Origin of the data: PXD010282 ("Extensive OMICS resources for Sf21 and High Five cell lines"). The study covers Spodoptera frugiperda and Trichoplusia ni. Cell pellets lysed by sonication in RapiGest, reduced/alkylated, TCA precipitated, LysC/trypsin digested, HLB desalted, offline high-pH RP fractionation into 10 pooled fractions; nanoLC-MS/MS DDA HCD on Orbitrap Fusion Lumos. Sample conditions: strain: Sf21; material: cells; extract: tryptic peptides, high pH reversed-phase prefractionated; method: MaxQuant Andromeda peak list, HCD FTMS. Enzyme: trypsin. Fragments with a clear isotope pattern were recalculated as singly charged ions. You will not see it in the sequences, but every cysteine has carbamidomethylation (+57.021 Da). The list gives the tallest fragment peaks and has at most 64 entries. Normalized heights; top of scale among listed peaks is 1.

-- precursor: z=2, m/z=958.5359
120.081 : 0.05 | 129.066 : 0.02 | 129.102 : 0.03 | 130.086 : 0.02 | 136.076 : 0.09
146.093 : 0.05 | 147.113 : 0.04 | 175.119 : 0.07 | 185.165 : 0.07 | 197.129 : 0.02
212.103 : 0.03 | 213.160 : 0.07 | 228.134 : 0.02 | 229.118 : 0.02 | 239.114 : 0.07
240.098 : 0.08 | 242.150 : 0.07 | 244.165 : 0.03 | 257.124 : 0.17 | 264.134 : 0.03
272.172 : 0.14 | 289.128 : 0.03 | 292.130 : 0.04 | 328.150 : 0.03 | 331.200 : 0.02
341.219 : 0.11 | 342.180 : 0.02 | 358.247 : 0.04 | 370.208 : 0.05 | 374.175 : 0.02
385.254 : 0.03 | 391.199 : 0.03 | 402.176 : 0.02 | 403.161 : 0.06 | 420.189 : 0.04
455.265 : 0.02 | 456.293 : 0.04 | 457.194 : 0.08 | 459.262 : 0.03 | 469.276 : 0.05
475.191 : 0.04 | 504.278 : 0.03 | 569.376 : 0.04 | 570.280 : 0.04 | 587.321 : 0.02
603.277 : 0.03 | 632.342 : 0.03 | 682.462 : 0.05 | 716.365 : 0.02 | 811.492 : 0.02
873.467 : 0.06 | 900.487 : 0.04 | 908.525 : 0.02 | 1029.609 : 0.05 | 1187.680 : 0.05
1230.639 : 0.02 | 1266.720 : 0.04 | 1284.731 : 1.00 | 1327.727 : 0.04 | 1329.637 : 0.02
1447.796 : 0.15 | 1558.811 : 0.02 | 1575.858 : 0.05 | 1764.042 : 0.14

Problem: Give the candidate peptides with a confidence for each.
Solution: VLQQYPGTFAEILAIPR
How sure: 0.99
Competing matches: nothing close

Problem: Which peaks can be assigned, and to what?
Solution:
120.08 immonium F
136.08 immonium Y
175.12 y1+
185.17 a2+
213.16 b2+
242.15 internal LQ
257.12 internal QQ
264.13 internal QY-CO
272.17 y2+
292.13 internal QY
341.22 b3+
370.21 internal LQQ
385.25 y3+
420.19 internal QQY
456.29 y4+
469.28 b4+
569.38 y5+
603.28 internal PGTFAE
632.34 b5+
682.46 y6+
900.49 y16-NH3++
1029.61 y9+
1187.68 y11+
1266.72 y12-H2O+
1284.73 y12+
1447.80 y13+
1575.86 y14+